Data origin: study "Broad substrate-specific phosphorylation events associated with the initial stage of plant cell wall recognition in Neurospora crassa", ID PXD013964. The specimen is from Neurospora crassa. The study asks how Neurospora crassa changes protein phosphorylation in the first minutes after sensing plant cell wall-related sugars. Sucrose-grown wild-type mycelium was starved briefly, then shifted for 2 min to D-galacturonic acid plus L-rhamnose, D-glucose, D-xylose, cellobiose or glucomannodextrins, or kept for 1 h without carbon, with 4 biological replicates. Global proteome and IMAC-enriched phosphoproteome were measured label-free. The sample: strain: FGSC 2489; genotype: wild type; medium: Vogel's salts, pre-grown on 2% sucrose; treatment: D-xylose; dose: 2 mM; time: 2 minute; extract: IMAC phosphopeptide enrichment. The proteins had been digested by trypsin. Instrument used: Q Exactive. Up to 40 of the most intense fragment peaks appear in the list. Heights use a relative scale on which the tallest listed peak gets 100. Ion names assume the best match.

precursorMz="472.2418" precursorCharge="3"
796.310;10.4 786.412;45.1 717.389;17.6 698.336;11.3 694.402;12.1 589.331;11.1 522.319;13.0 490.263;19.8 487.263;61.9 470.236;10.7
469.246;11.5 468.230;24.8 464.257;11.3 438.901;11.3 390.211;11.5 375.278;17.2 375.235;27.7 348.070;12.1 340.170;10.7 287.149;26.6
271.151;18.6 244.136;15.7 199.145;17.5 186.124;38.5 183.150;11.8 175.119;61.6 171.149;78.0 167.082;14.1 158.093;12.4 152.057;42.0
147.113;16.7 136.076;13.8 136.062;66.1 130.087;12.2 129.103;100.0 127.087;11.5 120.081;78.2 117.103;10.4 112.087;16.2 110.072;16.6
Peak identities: 120.081 (imm F), 171.149 (a2), 175.119 (y1), 786.412 (y7-H3PO4), 375.235 (y3), 490.263 (y4), 717.389 (y6), 199.145 (b2), 112.087 (imm R-NH3), 158.093 (y1-NH3), 589.331 (y5)
Candidate sequences:
#1 VVFGKS[Phospho]QVDLSR - high, 99%
Modifications: phosphorylation on S6
Calculated mass: 1413.7017 Da
Error: +1.3 ppm
Backbone bonds with an ion: 6 of 11
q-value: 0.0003
Source protein: Patatin-like phospholipase domain-containing protein (NCU09407, Q7S285)
Residues: 582-593
Precursor neutral mass: 1413.704 Da
Stretches of unproven order: F3-S6, L10-S11